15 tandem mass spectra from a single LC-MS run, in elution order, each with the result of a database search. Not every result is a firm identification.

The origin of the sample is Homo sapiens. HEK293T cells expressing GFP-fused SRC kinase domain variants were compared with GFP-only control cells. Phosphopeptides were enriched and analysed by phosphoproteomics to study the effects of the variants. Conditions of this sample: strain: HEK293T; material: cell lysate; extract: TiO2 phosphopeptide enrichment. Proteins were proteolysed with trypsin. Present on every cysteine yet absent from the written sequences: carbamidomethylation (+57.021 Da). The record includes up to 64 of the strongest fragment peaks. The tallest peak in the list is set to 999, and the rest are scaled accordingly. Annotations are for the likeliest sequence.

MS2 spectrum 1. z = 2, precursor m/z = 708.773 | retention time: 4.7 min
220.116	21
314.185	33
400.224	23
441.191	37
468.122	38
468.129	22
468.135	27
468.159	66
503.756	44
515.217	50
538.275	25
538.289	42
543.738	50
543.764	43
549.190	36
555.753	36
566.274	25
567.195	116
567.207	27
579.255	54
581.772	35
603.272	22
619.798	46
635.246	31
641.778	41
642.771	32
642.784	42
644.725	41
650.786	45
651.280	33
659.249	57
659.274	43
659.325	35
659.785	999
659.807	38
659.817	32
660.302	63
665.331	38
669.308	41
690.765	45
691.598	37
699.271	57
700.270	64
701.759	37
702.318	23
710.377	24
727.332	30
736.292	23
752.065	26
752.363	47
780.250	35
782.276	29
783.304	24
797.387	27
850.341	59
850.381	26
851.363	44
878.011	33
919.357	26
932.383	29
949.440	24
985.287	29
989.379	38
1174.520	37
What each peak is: 400.224 = y4-98, 468.129 = b3, 538.275 = y10-98(2+), 543.738 = y9(2+), 549.190 = b4-18, 567.195 = b4, 635.246 = y5, 659.785 = precursor-98(2+), 665.331 = y6-98, 700.270 = precursor-17(2+), 752.363 = y7-98, 782.276 = b6, 850.341 = y7, 919.357 = b7, 932.383 = y8-17
Leading candidate: Y(ph)SHVSQHS(ph)PSK
Estimated confidence: 85%
Not ruled out: Y(ph)SHVSQHSPS(ph)K 10%
The fragments leave the site open.
Mods: phosphorylation on Y1 and phosphorylation on S8
Molecular formula: C54H83N17O24P2
Protein: Protein RRP5 homolog (PDCD11, Q14690)
Position in protein: 1353-1363
Neutral mass: 1415.531 Da
Order not fixed by the main ion series: Y1-S2, S5-Q6, S8-K11

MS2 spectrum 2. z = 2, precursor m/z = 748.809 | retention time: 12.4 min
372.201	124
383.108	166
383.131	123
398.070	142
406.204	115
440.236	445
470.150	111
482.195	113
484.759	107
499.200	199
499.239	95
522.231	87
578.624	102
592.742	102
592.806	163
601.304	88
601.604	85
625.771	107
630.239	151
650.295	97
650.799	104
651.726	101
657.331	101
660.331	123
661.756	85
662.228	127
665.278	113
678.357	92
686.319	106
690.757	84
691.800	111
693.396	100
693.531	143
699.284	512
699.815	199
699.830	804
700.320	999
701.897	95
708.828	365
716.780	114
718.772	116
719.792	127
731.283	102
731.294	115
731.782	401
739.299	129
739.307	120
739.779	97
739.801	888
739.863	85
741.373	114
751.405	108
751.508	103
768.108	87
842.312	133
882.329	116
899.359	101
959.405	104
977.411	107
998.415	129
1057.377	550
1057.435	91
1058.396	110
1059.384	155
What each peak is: 383.108 = b2-17, 440.236 = y3, 499.200 = b3, 661.756 = b9(2+), 699.815 = precursor-98(2+), 739.801 = precursor-18(2+), 882.329 = y6-17, 899.359 = y6, 959.405 = b7-98, 998.415 = y7, 1057.377 = b7
Leading candidate: Y(ph)RVVYT(ph)DHQR
Estimated confidence: 55%
Not ruled out: Y(ph)RVVY(ph)TDHQR 25%; YRVVY(ph)T(ph)DHQR 10%
The fragments leave the site open.
Neutral mass: 1495.603 Da

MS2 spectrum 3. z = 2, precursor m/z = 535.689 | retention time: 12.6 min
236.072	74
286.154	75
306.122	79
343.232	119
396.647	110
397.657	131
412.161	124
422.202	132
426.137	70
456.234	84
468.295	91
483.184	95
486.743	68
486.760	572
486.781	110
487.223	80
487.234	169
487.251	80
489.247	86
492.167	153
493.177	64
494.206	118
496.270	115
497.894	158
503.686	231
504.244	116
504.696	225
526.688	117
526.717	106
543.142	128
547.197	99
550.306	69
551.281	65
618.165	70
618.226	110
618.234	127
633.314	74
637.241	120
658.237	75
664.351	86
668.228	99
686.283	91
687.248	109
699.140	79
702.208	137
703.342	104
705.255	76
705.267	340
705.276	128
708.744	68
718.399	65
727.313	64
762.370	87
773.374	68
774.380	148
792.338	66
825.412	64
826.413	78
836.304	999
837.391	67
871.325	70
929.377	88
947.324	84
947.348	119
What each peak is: 286.154 = y2-18, 492.167 = y7(2+), 503.686 = precursor-64(2+), 526.688 = precursor-18(2+), 547.197 = y3, 618.226 = y4, 687.248 = y5-18, 705.255 = y5, 836.304 = y6
Leading candidate: SM(ox)MSAY(ph)ER
Estimated confidence: 95%
Not ruled out: none found
Mods: oxidation on M2 and phosphorylation on Y6
Molecular formula: C39H64N11O18PS2
Protein: Protein SON (SON, P18583)
Neutral mass: 1069.363 Da
Order not fixed by the main ion series: Y6-R8

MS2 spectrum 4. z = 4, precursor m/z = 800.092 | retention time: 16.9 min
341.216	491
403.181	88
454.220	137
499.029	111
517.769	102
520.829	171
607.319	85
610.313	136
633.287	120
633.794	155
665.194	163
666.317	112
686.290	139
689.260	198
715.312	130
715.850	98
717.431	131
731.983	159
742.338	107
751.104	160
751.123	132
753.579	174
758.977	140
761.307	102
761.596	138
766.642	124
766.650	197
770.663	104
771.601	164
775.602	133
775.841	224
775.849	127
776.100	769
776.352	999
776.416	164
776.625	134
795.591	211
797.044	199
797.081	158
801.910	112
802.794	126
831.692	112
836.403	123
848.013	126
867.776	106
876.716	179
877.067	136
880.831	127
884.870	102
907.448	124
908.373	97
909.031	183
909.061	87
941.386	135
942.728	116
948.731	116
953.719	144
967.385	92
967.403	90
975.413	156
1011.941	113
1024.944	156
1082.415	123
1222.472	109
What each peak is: 341.216 = y3, 517.769 = y9(2+), 607.319 = y5, 666.317 = b14-98(2+), 715.312 = b14(2+), 753.579 = y29(4+), 775.602 = precursor-98(4+), 775.849 = precursor-98(4+) M+1, 795.591 = precursor-18(4+), 884.870 = y17(2+), 909.031 = y26(3+), 941.386 = b20-98(2+), 1082.415 = b22(2+)
Leading candidate: DAASKPS(ph)GEGSFSKPGDGGS(ph)PSKPSDHEPPK
Estimated confidence: 15%
Not ruled out: DAAS(ph)KPSGEGSFSKPGDGGS(ph)PSKPSDHEPPK 15%; DAASKPSGEGS(ph)FSKPGDGGS(ph)PSKPSDHEPPK 15%; DAASKPSGEGSFS(ph)KPGDGGS(ph)PSKPSDHEPPK 10%
The fragments leave the site open.
Neutral mass: 3196.339 Da

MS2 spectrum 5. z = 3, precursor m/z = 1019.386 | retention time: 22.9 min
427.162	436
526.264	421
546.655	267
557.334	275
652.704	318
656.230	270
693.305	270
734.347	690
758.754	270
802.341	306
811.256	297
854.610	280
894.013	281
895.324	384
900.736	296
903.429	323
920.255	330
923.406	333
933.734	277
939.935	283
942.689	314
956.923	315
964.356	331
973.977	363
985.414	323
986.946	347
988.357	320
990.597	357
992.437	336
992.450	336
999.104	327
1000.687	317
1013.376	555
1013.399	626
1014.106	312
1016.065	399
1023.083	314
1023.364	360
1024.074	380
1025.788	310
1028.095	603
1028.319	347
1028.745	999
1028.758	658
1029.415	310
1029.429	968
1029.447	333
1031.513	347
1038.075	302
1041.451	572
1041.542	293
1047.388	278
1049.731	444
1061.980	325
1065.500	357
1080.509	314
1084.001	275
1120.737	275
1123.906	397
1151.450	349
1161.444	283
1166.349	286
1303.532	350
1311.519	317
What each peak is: 427.162 = b4, 526.264 = y4, 656.230 = b6, 1013.376 = precursor-18(3+)
Leading candidate: SHSDNDRPNCSWNTQY(ph)S(ph)SAYYTSR
Estimated confidence: 10%
Not ruled out: SHSDNDRPNCSWNTQY(ph)SS(ph)AYYTSR 10%; SHSDNDRPNCSWNTQYS(ph)S(ph)AYYTSR 5%; S(ph)HSDNDRPNCSWNTQY(ph)SSAYYTSR 5%
The fragments leave the site open.
Neutral mass: 3055.136 Da

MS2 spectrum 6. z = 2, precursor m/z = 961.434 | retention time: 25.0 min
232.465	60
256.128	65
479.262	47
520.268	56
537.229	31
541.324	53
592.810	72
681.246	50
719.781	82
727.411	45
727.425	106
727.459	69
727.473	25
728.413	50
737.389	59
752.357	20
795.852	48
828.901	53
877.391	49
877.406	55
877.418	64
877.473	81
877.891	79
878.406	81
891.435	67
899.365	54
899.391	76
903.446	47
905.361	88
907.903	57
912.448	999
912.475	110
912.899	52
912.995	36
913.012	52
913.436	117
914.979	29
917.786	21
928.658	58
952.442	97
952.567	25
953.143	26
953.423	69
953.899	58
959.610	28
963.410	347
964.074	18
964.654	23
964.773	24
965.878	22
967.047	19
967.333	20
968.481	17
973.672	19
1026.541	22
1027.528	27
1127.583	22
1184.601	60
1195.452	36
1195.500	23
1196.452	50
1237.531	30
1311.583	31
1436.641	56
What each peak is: 256.128 = b3, 592.810 = y11(2+), 727.425 = y6, 877.391 = y16(2+), 912.448 = precursor-98(2+), 952.442 = precursor-18(2+), 1026.541 = y9, 1127.583 = y10, 1184.601 = y11, 1195.452 = b12, 1196.452 = b12 M+1
Leading candidate: APSDS(ph)SLGTPSDGRPELR
Estimated confidence: 40%
Not ruled out: APSDSS(ph)LGTPSDGRPELR 25%; APS(ph)DSSLGTPSDGRPELR 25%
The fragments leave the site open.
Protein: Cdc42-interacting protein 4 (TRIP10, Q15642)
Position in protein: 294-311
Neutral mass: 1920.853 Da

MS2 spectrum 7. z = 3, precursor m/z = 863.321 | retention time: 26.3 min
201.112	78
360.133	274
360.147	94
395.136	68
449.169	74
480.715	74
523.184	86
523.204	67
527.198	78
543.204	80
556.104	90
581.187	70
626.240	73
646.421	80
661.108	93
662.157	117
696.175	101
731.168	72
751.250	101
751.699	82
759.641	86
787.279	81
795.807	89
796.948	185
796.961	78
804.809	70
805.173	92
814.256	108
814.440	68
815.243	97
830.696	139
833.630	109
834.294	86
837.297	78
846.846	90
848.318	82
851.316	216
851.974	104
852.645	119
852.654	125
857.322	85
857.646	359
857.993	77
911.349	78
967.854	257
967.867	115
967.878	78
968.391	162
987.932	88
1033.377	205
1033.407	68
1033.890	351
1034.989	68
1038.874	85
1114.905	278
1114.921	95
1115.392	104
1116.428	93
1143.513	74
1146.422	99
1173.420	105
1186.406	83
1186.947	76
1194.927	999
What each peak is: 360.133 = b3, 480.715 = y7(2+), 523.204 = b4, 751.250 = b6-18, 796.948 = y17(3+), 851.316 = y12-17(2+), 857.322 = precursor-18(3+), 857.646 = precursor-17(3+), 967.854 = y14(2+), 1033.377 = y15(2+), 1114.905 = y16(2+), 1186.406 = y17-17(2+), 1194.927 = y17(2+)
Leading candidate: AQCYMDTEQY(ph)EEAVRDY(ph)EK
Estimated confidence: 90%
Not ruled out: none found
Mods: phosphorylation on Y10 and phosphorylation on Y17
Molecular formula: C102H152N26O45P2S2
Protein: DnaJ homolog subfamily C member 7 (DNAJC7, Q99615)
Position in protein: 335-353
Neutral mass: 2586.941 Da
Order not fixed by the main ion series: A1-Q2, D6-E12, A13-K19

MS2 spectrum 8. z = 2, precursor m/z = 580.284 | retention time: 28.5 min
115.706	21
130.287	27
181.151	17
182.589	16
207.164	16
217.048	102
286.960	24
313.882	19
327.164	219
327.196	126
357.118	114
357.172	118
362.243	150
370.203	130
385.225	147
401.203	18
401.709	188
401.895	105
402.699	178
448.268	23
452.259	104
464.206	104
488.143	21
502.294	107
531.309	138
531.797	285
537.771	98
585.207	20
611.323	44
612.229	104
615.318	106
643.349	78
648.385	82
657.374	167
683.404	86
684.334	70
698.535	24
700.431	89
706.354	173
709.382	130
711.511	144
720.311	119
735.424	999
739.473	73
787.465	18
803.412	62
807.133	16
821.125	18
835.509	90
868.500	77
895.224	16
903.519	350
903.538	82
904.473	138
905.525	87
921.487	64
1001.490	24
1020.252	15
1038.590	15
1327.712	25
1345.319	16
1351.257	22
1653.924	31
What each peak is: 327.164 = b4-98, 448.268 = y4, 452.259 = y9-98(2+), 648.385 = y6, 735.424 = y7, 903.519 = y9-98, 1001.490 = y9
Leading candidate: SAS(ph)VSSISLTK
Estimated confidence: 90%
Not ruled out: none found
Mods: phosphorylation on S3
Molecular formula: C45H83N12O21P
Protein: Son of sevenless homolog 1 (SOS1, Q07889)
Position in protein: 1132-1142
Neutral mass: 1158.553 Da
Order not fixed by the main ion series: S1-A2, S3-V4, S6-I7, S8-K11

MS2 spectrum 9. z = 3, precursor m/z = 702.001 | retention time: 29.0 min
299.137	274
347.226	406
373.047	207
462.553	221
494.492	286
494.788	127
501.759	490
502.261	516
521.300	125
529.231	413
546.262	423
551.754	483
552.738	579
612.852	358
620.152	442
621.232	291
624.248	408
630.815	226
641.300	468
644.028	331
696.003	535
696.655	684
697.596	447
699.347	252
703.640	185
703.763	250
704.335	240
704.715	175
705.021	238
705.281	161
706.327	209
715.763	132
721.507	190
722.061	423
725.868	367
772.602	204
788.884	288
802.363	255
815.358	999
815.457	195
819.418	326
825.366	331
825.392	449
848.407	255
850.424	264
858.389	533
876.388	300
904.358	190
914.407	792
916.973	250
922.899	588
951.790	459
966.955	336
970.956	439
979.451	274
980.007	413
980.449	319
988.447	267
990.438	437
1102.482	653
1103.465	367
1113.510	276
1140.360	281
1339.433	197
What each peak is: 501.759 = b8(2+), 502.261 = b8(2+) M+1, 529.231 = b4, 551.754 = y9(2+), 696.003 = precursor-18(3+), 699.347 = b6, 815.358 = b13(2+), 858.389 = y7-18, 876.388 = y7, 922.899 = b15(2+), 979.451 = b16(2+), 1102.482 = y9
Leading candidate: NREELGFRPEY(ph)SASQLK
Estimated confidence: 90%
Not ruled out: none found
Mods: phosphorylation on Y11
Molecular formula: C88H139N26O32P
Protein: Poly [ADP-ribose] polymerase 1 (PARP1, P09874)
Position in protein: 166-182
Neutral mass: 2102.981 Da
Order not fixed by the main ion series: N1-E4, L5-G6, F7-R8, P9-E10, Y11-A13, S14-Q15

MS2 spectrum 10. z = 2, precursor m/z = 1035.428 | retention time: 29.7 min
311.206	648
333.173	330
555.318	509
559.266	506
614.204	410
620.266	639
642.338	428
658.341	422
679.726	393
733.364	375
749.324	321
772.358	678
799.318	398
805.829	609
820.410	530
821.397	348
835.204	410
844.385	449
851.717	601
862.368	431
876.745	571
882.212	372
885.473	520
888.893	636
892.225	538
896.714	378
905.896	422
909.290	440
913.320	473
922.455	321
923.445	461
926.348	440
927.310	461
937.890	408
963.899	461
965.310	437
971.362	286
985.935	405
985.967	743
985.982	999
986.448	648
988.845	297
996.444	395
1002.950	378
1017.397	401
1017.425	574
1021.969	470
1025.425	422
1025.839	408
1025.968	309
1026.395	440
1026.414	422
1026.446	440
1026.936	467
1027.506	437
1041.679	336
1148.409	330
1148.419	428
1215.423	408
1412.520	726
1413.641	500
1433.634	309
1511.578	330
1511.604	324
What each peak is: 559.266 = b6, 658.341 = b7, 805.829 = y13(2+), 821.397 = b8, 922.455 = b9, 986.448 = precursor-98(2+), 1026.414 = precursor-18(2+), 1026.936 = precursor-17(2+), 1148.409 = y9, 1412.520 = y11, 1511.578 = y12
Leading candidate: VGSESVVYTGDY(ph)NMTPDR
Estimated confidence: 85%
Not ruled out: VGSESVVYTGDYNMT(ph)PDR 5%
The fragments leave the site open.
Mods: phosphorylation on Y12
Molecular formula: C84H129N22O35PS
Protein: Integrator complex subunit 11 (INTS11, Q5TA45)
Position in protein: 168-185
Neutral mass: 2068.841 Da
Order not fixed by the main ion series: V1-S5, G10-R18

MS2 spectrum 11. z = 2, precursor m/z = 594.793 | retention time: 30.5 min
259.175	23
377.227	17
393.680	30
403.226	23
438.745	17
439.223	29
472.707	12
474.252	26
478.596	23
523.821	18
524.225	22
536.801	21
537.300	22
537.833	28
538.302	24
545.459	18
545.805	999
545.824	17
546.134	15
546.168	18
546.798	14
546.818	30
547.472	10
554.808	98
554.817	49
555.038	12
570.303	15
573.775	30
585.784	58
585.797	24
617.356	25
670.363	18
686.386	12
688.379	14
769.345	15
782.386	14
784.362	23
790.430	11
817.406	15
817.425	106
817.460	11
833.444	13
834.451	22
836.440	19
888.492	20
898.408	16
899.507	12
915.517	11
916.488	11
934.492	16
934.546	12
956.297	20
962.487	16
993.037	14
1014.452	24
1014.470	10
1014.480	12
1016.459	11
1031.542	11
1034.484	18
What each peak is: 377.227 = a3, 393.680 = b6(2+), 403.226 = y3, 474.252 = b4-98, 545.805 = precursor-98(2+), 585.784 = precursor-18(2+), 617.356 = y5, 686.386 = y6-98, 688.379 = b6-98, 784.362 = y6, 817.425 = b7-98, 833.444 = y7-98, 916.488 = b8-98, 934.492 = y8-98, 1014.470 = b8
Leading candidate: RTFS(ph)LTEVR
Estimated confidence: 95%
Not ruled out: none found
Mods: phosphorylation on S4
Molecular formula: C48H82N15O18P
Protein: Chromosome-associated kinesin KIF4A (KIF4A, O95239)
Position in protein: 798-806
Neutral mass: 1187.571 Da
Order not fixed by the main ion series: R1-F3, L5-T6, E7-V8

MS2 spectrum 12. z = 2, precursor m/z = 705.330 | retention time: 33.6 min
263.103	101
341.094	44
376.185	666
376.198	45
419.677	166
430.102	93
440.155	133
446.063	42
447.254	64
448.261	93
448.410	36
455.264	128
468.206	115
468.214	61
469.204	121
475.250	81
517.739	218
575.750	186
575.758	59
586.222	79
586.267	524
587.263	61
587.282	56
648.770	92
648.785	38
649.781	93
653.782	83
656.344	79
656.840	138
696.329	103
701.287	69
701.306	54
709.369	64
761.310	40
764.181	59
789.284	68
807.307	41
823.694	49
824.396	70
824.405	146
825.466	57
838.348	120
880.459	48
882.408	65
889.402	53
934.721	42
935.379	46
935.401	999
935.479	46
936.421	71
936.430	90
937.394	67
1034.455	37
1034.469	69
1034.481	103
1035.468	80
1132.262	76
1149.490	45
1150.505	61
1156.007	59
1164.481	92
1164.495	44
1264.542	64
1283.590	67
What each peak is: 263.103 = internal FD, 376.185 = b3, 419.677 = y6(2+), 440.155 = internal PY(ph)V, 468.206 = y7(2+), 475.250 = b4, 517.739 = y8(2+), 586.267 = y4, 648.785 = y10(2+), 656.344 = precursor-98(2+), 696.329 = precursor-18(2+), 701.287 = y5, 709.369 = b6, 824.396 = b7, 838.348 = y6, 935.401 = y7, 1034.469 = y8, 1035.468 = y8 M+1, 1149.490 = y9, 1164.481 = b9
Leading candidate: LFDVPHDPY(ph)VK
Estimated confidence: 99%
Not ruled out: none found
Mods: phosphorylation on Y9
Molecular formula: C64H93N14O20P
Protein: Centromere protein K (CENPK, Q9BS16)
Position in protein: 223-233
Neutral mass: 1408.645 Da
Order not fixed by the main ion series: P8-Y9, V10-K11

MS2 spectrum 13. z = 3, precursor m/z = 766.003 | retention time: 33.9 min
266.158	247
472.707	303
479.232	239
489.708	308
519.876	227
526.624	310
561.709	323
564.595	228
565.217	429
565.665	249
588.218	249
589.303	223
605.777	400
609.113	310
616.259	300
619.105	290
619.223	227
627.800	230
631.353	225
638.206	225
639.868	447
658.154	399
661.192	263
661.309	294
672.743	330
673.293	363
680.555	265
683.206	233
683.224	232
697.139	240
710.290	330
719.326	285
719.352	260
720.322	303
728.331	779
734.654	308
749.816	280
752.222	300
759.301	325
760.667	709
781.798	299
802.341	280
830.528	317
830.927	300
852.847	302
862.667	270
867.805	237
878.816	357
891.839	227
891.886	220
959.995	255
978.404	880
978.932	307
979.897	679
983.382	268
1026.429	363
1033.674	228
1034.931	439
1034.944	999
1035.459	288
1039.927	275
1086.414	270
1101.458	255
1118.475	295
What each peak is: 472.707 = y7(2+), 489.708 = b7(2+), 719.326 = y12-18(2+), 728.331 = y12(2+), 978.404 = b7, 1026.429 = y16-17(2+), 1034.931 = y16(2+), 1101.458 = y9-17, 1118.475 = y9
Leading candidate: NLLY(ph)QEHSISSIY(ph)PESQK
Estimated confidence: 65%
Not ruled out: NLLYQEHS(ph)ISSIY(ph)PESQK 5%; NLLY(ph)QEHSISS(ph)IYPESQK 5%
The fragments leave the site open.
Neutral mass: 2294.987 Da

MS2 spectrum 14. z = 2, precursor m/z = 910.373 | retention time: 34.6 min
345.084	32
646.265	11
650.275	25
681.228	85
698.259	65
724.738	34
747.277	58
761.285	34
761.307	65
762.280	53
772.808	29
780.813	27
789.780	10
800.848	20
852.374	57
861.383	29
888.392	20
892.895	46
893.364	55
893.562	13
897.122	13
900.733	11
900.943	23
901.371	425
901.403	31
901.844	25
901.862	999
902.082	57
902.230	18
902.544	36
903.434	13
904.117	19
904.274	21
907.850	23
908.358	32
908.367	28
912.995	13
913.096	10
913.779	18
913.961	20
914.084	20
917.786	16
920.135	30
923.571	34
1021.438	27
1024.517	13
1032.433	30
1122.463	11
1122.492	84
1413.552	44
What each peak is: 646.265 = y4, 650.275 = y10-17(2+), 681.228 = b6-17, 698.259 = b6, 761.285 = y5, 780.813 = y12(2+), 861.383 = precursor-98(2+), 901.371 = precursor-18(2+), 901.862 = precursor-17(2+), 908.358 = y6, 1021.438 = y7, 1122.492 = y8
Leading candidate: QMEDGHTLFDY(ph)EVR
Estimated confidence: 90%
Not ruled out: none found
Mods: phosphorylation on Y11
Molecular formula: C75H111N20O29PS
Protein: E3 ubiquitin-protein ligase UHRF1 (UHRF1, Q96T88)
Position in protein: 51-64
Neutral mass: 1818.731 Da
Order not fixed by the main ion series: Q1-M2, E3-H6, Y11-R14

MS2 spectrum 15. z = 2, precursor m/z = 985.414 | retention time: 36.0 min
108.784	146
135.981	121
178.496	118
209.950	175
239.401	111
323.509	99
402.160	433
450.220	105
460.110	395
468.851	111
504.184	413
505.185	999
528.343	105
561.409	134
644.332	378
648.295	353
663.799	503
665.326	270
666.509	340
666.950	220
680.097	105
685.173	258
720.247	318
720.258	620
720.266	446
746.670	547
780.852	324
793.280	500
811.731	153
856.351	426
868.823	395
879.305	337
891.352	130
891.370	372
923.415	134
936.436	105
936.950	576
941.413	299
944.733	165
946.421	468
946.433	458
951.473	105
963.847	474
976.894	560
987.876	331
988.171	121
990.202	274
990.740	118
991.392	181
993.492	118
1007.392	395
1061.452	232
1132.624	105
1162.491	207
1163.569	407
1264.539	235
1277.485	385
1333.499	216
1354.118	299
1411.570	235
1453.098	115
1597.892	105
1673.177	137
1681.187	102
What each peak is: 460.110 = internal DTY(ph), 504.184 = y3, 648.295 = b6, 720.258 = y5, 891.370 = b8-18, 946.433 = y7, 976.894 = precursor-17(2+), 1061.452 = y8, 1162.491 = y9
Leading candidate: FIGDQSCTDILDTY(ph)NK
Estimated confidence: 90%
Not ruled out: none found
Mods: phosphorylation on Y14
Molecular formula: C81H125N20O33PS
Protein: Bromodomain and WD repeat-containing protein 3 (BRWD3, Q6RI45)
Position in protein: 1241-1256
Neutral mass: 1968.813 Da
Order not fixed by the main ion series: F1-S6, D12-T13, Y14-K16